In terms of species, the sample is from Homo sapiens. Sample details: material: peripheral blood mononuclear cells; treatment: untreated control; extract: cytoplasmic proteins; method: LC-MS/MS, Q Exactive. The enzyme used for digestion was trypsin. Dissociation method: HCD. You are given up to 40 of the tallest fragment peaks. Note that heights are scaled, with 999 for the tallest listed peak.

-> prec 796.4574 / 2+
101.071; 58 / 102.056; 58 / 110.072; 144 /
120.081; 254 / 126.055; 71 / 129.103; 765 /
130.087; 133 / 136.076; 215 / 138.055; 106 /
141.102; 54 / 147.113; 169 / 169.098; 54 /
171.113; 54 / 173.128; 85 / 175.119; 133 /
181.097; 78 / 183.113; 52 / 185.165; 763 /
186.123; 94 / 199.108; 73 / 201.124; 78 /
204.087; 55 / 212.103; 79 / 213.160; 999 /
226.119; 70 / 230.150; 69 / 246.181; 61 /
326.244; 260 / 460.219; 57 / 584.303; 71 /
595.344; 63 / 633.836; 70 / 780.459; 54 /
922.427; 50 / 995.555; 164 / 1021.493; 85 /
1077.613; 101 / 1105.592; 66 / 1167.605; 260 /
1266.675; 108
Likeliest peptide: LVLVGDGGTGKTTFVK
Assignment confidence: very strong, 99%
Modifications: none; Chemical formula: C72H122N18O22; Theoretical neutral mass: 1590.8981 Da; Error: +1.3 ppm; Share of listed intensity explained: 70%; Species: Homo sapiens; Residues whose order the peaks leave open: L1-V2, G5-D6, G7-T9, G10-K11, T12-F14
What each peak is: 120.08 immonium F, 129.10 y1-H2O, 130.09 y1-NH3, 147.11 y1, 185.17 a2, 186.12 int. GK, 213.16 b2, 230.15 int. KT, 246.18 y2, 326.24 b3, 584.30 y12²⁺, 595.34 y5, 633.84 y13²⁺, 780.46 y7, 995.56 y10, 1167.61 y12, 1266.68 y13